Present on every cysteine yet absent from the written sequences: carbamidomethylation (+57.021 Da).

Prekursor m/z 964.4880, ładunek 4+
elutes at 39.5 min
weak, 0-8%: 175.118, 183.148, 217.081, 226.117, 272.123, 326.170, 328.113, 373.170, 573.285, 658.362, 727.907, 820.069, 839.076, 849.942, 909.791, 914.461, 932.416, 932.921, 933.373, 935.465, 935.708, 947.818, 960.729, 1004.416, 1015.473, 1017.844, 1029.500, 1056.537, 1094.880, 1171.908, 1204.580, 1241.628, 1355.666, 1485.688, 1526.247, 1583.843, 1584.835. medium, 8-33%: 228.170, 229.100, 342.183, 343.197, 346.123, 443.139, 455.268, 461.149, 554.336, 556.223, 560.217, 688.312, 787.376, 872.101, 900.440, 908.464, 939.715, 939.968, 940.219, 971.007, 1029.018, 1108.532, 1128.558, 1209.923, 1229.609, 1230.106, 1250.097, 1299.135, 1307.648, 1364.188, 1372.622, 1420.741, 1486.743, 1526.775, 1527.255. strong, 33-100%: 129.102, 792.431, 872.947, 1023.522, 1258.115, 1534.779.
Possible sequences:
1) VKDTEDVPMILVGNKCDLEDERVVGKEQGQNLAR (prob. 99%)
Modified residues: only the fixed ones
Formula: C161H272N48O57S2
Share of listed intensity explained: 66%
Backbone bonds with an ion: 20 of 33
Matched peaks:
175.118 → y1
217.081 → internal-DT
228.170 → b2
229.100 → internal-PM
326.170 → b3-NH3
328.113 → internal-DTE-H2O
342.183 → internal-PMI
343.197 → b3
346.123 → internal-DTE
455.268 → y4-H2O
461.149 → internal-DTED
554.336 → internal-PMILV
573.285 → b5
658.362 → y6
688.312 → b6
727.907 → y13^2+
787.376 → b7
792.431 → y14^2+
820.069 → y21^3+
839.076 → y22^3+
849.942 → y15^2+
872.101 → y23^3+
900.440 → b16^2+
909.791 → y24^3+
914.461 → y16^2+
939.715 → y33^4+
939.968 → y33^4+ iso1
940.219 → y33^4+ iso2
971.007 → y17^2+
1015.473 → b9
1023.522 → y27^3+
1056.537 → y28^3+
1094.880 → y29^3+
1108.532 → y19^2+
1128.558 → b10
1209.923 → y32^3+
1229.609 → y21^2+
1230.106 → y21^2+ iso1
1241.628 → b11
1258.115 → y22^2+
1299.135 → y23-NH3^2+
1307.648 → y23^2+
1355.666 → y24-NH3^2+
1364.188 → y24^2+
1420.741 → y25^2+
1526.247 → b27-H2O^2+
1534.779 → y27^2+
1583.843 → y14
1584.835 → y14 iso1

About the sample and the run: The biological source of the sample is Homo sapiens. Experimental condition: clinical group: histologically normal; time: fetal; material: testis; extract: basic reversed-phase peptide fractionation; method: basic reversed-phase fractionation, LTQ Orbitrap Elite; fraction: 17. Cleaved with trypsin. Frag. method: HCD.